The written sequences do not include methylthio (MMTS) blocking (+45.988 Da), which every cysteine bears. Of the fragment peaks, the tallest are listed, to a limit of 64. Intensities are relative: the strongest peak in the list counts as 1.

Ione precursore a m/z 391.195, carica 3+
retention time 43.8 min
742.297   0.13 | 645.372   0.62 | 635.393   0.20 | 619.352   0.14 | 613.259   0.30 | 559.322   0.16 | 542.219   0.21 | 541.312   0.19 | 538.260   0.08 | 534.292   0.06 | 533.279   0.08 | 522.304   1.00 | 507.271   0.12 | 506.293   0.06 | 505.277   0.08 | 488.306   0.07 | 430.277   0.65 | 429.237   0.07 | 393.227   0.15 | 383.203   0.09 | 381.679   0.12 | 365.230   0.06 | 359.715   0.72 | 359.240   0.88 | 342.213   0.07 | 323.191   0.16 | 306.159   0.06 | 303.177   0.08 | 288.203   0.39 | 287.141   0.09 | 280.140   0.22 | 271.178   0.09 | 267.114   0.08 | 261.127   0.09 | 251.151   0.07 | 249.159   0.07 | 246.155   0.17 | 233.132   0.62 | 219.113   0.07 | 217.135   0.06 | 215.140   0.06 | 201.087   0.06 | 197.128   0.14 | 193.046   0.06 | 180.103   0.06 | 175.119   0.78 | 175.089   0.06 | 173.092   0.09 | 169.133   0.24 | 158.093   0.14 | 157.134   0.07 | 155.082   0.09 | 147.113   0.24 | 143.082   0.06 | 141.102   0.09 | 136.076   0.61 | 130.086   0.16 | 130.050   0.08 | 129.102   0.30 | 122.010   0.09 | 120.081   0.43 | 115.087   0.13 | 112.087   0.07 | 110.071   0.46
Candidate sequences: {"AAHLCAEAALR": 0.99}
Calculated mass: 1170.5638 Da
Matched intensity: 39%
Bond coverage: 9 of 10
Protein's organism: Rattus norvegicus
Precursor neutral mass: 1170.563 Da
Order not shown by the fragments: none
Fragment ions:
110.071: immonium H
112.087: immonium R-17
115.087: a2
143.082: b2
158.093: y1-17
175.119: y1
271.178: y2-17
280.140: b3
288.203: y2
342.213: y3-17
359.240: y3
365.230: a4
393.227: b4
430.277: y4
541.312: y5-18
542.219: b5
559.322: y5
613.259: b6
742.297: b7

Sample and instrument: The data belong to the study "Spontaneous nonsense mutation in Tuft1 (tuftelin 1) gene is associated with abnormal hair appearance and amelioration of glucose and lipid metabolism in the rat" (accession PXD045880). The specimen is from Rattus norvegicus. The study asks how a spontaneous nonsense mutation in the Tuft1 gene, found in the BXH6 recombinant inbred rat strain, affects glucose and lipid metabolism. Liver proteomes of four wild-type and four Tuft1 mutant BXH6 rats were compared by label-free DDA proteomics. Experimental condition: strain: BXH6 recombinant inbred; material: liver; genotype: wild type. For digestion, trypsin was used. Acquired on Orbitrap Exploris 480 with HCD.